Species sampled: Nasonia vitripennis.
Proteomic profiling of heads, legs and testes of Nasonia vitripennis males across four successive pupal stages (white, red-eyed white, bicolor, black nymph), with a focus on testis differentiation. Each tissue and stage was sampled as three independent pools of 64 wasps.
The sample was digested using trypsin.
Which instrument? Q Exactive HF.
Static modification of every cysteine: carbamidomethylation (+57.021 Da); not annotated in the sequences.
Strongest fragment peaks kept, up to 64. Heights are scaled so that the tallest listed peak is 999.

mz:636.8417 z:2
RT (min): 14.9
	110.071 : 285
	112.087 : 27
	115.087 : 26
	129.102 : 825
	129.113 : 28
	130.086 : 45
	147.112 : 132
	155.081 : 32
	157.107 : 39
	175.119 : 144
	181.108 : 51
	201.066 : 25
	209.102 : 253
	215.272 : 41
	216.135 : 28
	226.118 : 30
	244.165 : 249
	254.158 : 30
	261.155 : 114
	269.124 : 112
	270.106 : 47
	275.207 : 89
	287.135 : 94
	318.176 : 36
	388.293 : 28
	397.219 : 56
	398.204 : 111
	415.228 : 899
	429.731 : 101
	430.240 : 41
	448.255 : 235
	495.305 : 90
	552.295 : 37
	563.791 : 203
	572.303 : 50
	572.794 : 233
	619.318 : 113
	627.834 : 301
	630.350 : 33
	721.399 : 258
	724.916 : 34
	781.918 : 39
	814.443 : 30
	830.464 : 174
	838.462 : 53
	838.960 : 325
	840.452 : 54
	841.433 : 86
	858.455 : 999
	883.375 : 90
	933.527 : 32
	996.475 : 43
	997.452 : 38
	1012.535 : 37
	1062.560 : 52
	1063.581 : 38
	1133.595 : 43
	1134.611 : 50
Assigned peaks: {"147.112": "y1", "261.155": "y2", "318.176": "y3", "415.228": "y4", "552.295": "y5", "254.158": "b2", "495.305": "b4", "721.399": "b6", "858.455": "b7", "429.731": "b7++", "1012.535": "b9", "563.791": "b10++", "129.102": "y1-H2O", "130.086": "y1-NH3", "397.219": "y4-H2O", "398.204": "y4-NH3", "840.452": "b7-H2O", "841.433": "b7-NH3", "129.113": "a1", "830.464": "a7", "627.834": "p-H2O++", "155.081": "int(PG)", "226.118": "int(PQ)", "269.124": "int(PGN)", "110.071": "immonium H", "112.087": "immonium R-NH3"}
Matches:
- RPQLPEHPGNK (0.99)
Formula: C55H89N19O16
Precursor error: -3.6 ppm
Explained intensity: 66%
Neutral mass: 1271.669 Da
Order not shown by the fragments: R1-P2, Q3-L4, P5-E6
Probable second peptide in the scan: HAESVETELKK (2+), giving b2 209.102, y2 275.207, y3 388.293, b8 883.375, y8 933.527, y9 1062.560, y10 1133.595